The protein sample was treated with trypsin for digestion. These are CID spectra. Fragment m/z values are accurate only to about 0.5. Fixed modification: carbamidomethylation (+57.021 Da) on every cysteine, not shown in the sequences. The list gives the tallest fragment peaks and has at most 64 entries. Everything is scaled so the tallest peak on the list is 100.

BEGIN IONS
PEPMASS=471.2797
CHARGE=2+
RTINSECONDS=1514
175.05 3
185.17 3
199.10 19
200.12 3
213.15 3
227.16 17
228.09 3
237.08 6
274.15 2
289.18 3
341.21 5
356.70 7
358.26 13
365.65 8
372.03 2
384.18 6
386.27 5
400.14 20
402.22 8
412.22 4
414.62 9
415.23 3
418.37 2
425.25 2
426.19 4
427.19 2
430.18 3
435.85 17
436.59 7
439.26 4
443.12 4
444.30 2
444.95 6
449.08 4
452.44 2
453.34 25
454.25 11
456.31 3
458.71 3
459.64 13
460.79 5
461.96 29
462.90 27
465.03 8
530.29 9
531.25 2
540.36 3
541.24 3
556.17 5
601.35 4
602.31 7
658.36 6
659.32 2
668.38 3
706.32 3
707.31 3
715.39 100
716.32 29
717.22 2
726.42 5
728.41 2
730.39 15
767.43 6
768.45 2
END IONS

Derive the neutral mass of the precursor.
It is 940.545 Da, since (m/z − 1.00728) × 2 gives that value.

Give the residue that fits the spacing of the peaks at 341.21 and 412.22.
Subtraction gives 71.01, which matches the residue mass of alanine (A) (71.04).

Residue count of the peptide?
9 amino acid residues.

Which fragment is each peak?
y1 175.05 | y2 274.15 | y3 402.22 | y4 530.29 | y5 601.35 | y6 658.36 | y7 715.39 | y7++ 358.26 | b2 227.16 | b4 341.21 | b5 412.22 | b6 540.36 | b7 668.38 | b8 767.43 | a2 199.10 | y4 isotope 531.25 | y6 isotope 659.32 | y7 isotope 716.32 | b8 isotope 768.45

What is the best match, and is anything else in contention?
1) LLGGAQQVR 99%

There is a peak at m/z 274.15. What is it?
The peak at m/z 274.15 is y2: the last 2 residues (VR), charge 1+.